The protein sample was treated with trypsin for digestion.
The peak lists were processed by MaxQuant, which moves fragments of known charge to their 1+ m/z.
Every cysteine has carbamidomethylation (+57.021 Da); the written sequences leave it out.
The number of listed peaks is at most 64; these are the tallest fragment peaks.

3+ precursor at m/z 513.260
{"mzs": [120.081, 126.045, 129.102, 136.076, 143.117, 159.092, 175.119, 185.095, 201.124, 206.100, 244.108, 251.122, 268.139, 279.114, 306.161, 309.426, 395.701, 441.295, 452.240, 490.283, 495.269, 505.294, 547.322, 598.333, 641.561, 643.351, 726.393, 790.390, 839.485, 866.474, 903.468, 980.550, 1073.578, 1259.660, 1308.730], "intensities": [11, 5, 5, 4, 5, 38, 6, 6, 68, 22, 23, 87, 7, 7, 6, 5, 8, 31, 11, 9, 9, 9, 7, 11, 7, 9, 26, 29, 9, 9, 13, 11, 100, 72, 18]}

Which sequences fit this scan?
MFWGLIM(+15.99)EPNKR
P(correct): 99%
Alternatives: none

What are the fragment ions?
175.119 → y1
643.351 → y5
790.390 → y6
395.701 → y6^2
903.468 → y7
452.240 → y7^2
1073.578 → y9
1259.660 → y10
279.114 → b2
726.393 → y6-CH4SO
251.122 → a2
244.108 → int WG
120.081 → F immonium
159.092 → W immonium

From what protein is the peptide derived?
46 kDa FK506-binding nuclear protein (FKBP46, Q26486, Spodoptera frugiperda), residues 1 to 12 (not unique: other genes encoding it, 4).